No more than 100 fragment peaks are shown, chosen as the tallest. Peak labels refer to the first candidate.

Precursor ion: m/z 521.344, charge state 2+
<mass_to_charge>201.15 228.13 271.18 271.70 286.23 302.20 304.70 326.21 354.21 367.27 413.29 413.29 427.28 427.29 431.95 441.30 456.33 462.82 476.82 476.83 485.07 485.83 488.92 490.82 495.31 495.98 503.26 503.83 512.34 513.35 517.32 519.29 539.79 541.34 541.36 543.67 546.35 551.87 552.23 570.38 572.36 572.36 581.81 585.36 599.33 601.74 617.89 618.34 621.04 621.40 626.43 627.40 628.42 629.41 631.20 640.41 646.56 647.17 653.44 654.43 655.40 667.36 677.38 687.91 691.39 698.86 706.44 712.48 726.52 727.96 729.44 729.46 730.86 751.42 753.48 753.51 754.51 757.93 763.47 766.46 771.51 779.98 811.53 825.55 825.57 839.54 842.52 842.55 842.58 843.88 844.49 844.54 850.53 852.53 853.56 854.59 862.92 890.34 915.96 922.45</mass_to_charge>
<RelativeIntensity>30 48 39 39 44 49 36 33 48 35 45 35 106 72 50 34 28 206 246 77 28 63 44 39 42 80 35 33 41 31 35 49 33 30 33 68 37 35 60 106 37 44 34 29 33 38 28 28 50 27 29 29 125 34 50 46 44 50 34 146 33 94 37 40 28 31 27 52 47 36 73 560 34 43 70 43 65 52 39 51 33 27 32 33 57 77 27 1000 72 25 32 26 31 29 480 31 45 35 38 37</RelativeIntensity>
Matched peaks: y8 at 842.55 | y7 at 729.46 | b8 at 853.56 | b9^2 at 476.82 | y6 at 628.42 | b8^2 at 427.28 | b5 at 570.38 | y9^2 at 485.83 | a8 at 825.57 | prec-H2O^2 at 512.34
Proposed peptide: AKITRLGLVA (prob. 99%)
Mods: none
Theoretical neutral mass: 1040.6706 Da
Intensity explained: 41%
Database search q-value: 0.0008

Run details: Taxon: Mus musculus. Recorded for this sample: material: liver; extract: endogenous peptide extract. Peptides analyzed as is, no protease digest. MS/MS acquired on timsTOF HT.